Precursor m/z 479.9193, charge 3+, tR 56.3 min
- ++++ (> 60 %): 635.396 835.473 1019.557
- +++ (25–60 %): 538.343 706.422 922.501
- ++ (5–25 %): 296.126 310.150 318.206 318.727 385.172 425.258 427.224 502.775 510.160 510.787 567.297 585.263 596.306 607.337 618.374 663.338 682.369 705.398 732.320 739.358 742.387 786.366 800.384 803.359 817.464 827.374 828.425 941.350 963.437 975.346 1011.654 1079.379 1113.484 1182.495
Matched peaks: 318.206: y5++, 385.172: internal-PSEA, 425.258: y3, 538.343: y4, 585.263: b6-H2O, 618.374: y5-NH3, 635.396: y5, 706.422: y6, 732.320: b7, 739.358: b8-CH4SO, 803.359: b8, 817.464: y7-H2O, 835.473: y7, 922.501: y8, 1019.557: y9
ID: GTM[Oxidation]IPSEAPLLHR
Estimated probability: 0.99
Next best: nothing close
Formula: C62H104N18O19S | Calculated mass: 1436.7446 Da | Error: -5.9 ppm | Intensity explained: 64% | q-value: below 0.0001 | From protein: Large ribosomal subunit protein uL24m (MRPL24, Q96A35) | Protein positions: 106-118 | Taxon: Homo sapiens | Precursor neutral mass: 1436.736 Da | Stretches of unproven order: G1-I4, L11-R13

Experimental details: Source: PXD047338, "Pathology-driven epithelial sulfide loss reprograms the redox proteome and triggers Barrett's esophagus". Taxonomy: Homo sapiens. Experimental condition: material: esophageal biopsy. Proteins were digested with trypsin. Measurements were performed with timsTOF Pro 2 as the instrument.